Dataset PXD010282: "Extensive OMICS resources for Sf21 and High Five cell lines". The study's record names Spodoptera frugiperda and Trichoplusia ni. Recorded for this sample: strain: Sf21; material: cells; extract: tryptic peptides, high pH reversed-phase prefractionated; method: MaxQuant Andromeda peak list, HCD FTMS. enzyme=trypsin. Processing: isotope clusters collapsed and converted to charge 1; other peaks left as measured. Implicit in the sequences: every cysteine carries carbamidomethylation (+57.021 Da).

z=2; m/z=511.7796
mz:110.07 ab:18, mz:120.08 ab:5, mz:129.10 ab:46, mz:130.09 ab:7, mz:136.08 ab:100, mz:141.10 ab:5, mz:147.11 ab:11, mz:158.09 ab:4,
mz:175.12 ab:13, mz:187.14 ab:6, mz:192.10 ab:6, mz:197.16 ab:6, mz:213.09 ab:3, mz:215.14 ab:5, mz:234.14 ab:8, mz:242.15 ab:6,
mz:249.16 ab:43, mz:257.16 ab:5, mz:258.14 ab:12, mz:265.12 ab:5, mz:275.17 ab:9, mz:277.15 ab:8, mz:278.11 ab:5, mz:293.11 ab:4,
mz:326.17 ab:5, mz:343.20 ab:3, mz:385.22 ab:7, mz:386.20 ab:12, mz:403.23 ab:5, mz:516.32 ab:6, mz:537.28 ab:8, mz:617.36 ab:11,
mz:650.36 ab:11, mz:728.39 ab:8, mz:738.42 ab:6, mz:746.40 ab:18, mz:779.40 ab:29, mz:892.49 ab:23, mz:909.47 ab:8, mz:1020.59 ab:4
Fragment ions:
m/z 147.11: y1
m/z 275.17: y2
m/z 403.23: y3
m/z 516.32: y4
m/z 617.36: y5
m/z 746.40: y6
m/z 909.47: y7
m/z 277.15: b2
m/z 129.10: y1-H2O
m/z 130.09: y1-NH3
m/z 257.16: y2-H2O
m/z 258.14: y2-NH3
m/z 385.22: y3-H2O
m/z 386.20: y3-NH3
m/z 728.39: y6-H2O
m/z 249.16: a2
m/z 187.14: int TL-CO
m/z 215.14: int TL
m/z 242.15: int LQ
m/z 265.12: int YE-CO
m/z 293.11: int YE
m/z 343.20: int TLQ
m/z 136.08: imm. Y
Peptide: LYETLQQK
ID confidence: confident, 99%
PTMs: none
Calculated monoisotopic mass: 1021.5444 Da
Precursor error: +0.2 ppm
Matched intensity: 68%
Bond coverage: 7 of 7
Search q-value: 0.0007
Observed mass: 1021.545 Da